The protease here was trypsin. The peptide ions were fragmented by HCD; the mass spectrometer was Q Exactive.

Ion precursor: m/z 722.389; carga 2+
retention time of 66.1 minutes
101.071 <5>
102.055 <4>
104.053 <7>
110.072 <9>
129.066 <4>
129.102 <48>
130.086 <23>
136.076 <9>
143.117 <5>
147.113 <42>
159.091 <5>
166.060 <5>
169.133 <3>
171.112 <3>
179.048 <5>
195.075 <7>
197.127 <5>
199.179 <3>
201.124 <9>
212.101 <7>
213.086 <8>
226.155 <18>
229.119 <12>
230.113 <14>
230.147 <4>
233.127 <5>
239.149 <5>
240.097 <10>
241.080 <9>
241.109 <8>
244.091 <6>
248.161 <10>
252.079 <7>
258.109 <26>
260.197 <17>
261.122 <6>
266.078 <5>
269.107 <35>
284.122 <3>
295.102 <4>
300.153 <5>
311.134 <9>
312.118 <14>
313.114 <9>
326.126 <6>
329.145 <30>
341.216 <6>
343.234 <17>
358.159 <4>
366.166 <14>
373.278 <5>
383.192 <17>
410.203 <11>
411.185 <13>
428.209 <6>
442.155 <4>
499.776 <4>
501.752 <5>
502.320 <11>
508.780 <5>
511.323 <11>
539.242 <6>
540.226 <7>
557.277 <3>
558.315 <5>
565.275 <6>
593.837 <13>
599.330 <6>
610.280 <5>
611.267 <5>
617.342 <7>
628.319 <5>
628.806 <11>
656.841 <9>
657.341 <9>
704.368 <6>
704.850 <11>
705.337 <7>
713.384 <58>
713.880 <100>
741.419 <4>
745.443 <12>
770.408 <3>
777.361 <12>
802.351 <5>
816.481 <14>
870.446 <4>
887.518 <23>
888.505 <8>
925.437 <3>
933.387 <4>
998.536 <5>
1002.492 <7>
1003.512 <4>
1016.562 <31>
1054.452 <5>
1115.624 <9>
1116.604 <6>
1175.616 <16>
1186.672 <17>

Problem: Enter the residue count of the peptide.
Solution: A total of 13 residues.

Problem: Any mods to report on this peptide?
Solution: Negative.

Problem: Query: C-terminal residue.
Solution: Lysine, written K.

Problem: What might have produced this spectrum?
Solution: {"QEAVEAAKDELLK": 0.99}

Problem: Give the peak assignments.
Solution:
101.071 → a1
102.055 → imm(E)
129.102 → y1-H2O
130.086 → y1-NH3
143.117 → internal-AV-CO
147.113 → y1
171.112 → internal-AV
201.124 → internal-VE-CO
229.119 → internal-VE
230.113 → a2
240.097 → b2-H2O
241.080 → b2-NH3
258.109 → b2
260.197 → y2
300.153 → internal-EAV
311.134 → b3-H2O
312.118 → b3-NH3
329.145 → b3
358.159 → internal-DEL
373.278 → y3
410.203 → b4-H2O
411.185 → b4-NH3
428.209 → b4
499.776 → y9-H2O 2+
502.320 → y4
508.780 → y9 2+
539.242 → b5-H2O
540.226 → b5-NH3
558.315 → y10 2+
593.837 → y11 2+
599.330 → y5-H2O
610.280 → b6-H2O
611.267 → b6-NH3
617.342 → y5
713.384 → parent-H2O 2+
713.880 → parent-NH3 2+
745.443 → y6
816.481 → y7
887.518 → y8
925.437 → b9-NH3
998.536 → y9-H2O
1016.562 → y9
1054.452 → b10-NH3
1115.624 → y10
1186.672 → y11

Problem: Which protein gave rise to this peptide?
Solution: K Homology domain-containing protein (NEMVEDRAFT_v1g211503, A7SFJ6), residues 679 to 691.

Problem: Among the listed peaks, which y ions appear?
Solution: y1, y2, y3, y4, y5, y6, y7, y8, y9, y10 and y11.